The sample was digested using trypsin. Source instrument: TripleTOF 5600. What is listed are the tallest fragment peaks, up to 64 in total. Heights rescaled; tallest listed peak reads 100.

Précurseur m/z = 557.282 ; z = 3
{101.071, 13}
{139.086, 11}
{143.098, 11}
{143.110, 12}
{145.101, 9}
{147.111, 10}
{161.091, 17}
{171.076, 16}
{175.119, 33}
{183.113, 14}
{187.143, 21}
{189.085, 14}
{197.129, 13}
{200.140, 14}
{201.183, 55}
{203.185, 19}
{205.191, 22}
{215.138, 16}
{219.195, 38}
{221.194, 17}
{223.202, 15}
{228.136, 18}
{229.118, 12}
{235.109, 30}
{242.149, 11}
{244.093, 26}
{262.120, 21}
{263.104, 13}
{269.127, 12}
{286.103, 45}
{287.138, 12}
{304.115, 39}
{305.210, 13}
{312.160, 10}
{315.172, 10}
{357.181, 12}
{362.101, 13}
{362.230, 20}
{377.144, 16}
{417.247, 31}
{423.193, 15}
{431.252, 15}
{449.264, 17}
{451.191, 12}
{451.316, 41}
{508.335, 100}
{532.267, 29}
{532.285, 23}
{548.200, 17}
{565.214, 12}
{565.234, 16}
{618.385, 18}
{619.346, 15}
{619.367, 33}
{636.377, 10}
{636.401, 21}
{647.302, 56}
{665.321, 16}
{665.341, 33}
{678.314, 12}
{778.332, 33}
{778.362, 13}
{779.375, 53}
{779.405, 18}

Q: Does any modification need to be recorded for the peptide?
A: Yes, report an iTRAQ 8-plex tag on the N-terminus.

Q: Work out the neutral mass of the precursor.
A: 1668.824 Da. Working: subtract the proton mass 1.00728 from the m/z, then multiply by 3.

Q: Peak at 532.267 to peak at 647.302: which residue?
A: With a residue mass of 115.027, aspartate (D) matches the gap of 115.035.

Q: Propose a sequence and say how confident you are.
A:
* [+304.2054]-GSTDNLMDDIER - very likely, 90%

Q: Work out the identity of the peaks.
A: {"y1": 175.119, "y3": 417.247, "y4": 532.267, "y5": 647.302, "y6": 778.332, "b1": 362.230, "b2": 449.264, "b4": 665.341, "b5": 779.375, "y2-NH3": 287.138, "b2-H2O": 431.252, "int STD-H2O": 286.103, "int STD": 304.115, "int MDD": 362.101, "tag ion": 305.210}

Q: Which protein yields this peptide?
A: T-complex protein 1 subunit theta (CCT8, A0ABI7Y1X6), residues 406 to 417.

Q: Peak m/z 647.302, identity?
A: m/z 647.302 represents y5, namely the last 5 residues (DDIER), charge 1+.

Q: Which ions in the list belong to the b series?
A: b1, b2, b4 and b5.